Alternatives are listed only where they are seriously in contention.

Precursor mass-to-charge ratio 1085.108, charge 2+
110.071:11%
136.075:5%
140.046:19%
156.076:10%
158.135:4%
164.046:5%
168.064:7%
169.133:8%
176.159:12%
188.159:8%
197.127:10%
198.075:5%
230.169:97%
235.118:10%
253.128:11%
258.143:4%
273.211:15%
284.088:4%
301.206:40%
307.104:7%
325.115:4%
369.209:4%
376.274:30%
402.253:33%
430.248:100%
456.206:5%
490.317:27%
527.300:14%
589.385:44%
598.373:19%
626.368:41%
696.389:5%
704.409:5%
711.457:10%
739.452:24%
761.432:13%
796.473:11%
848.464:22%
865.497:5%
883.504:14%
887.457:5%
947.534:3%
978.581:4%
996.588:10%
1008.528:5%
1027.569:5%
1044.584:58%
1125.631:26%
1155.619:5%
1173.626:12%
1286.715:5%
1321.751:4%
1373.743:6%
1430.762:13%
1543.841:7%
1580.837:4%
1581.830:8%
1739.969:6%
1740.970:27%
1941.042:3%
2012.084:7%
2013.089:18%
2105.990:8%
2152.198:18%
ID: [TMT6plex]-AEPVLGSLEPVSGDVNK[TMT6plex]
P(correct): 0.99
Modified residues: a TMT 6/10/11-plex tag on the N-terminus and a TMT 6/10/11-plex tag on K17 | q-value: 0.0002 | Source protein: Uncharacterized protein (NEMVEDRAFT_v1g221291, A7T2A8) | Protein positions: 302-318 | Precursor neutral mass: 2168.201 Da
Peak annotations:
ion	m/z
y1	376.274
y2	490.317
y3	589.385
y4	704.409
y5	761.432
y6	848.464
y7	947.534
y8	1044.584
y9	1173.626
y10	1286.715
y11	1373.743
y12	1430.762
y13	1543.841
y15	1739.969
b1	301.206
b2	430.248
b3	527.300
b4	626.368
b5	739.452
b6	796.473
b7	883.504
b8	996.588
b9	1125.631
b11	1321.751
b14	1580.837
y9-H2O	1155.619
b7-H2O	865.497
b8-H2O	978.581
a1	273.211
a2	402.253
a4	598.373
a5	711.457
PV-CO internal	169.133
PV internal	197.127
LGS internal	258.143
PVSGD internal	456.206
tag ion	230.169

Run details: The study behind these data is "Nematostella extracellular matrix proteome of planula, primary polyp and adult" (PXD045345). The sample material stems from Nematostella vectensis. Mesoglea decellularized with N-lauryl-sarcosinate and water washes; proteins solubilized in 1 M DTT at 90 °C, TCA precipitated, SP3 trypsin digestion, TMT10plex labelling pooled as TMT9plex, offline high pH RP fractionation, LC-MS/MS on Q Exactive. Experimental condition: material: decellularized mesoglea (extracellular matrix). Protease used: trypsin. Instrument = Q Exactive.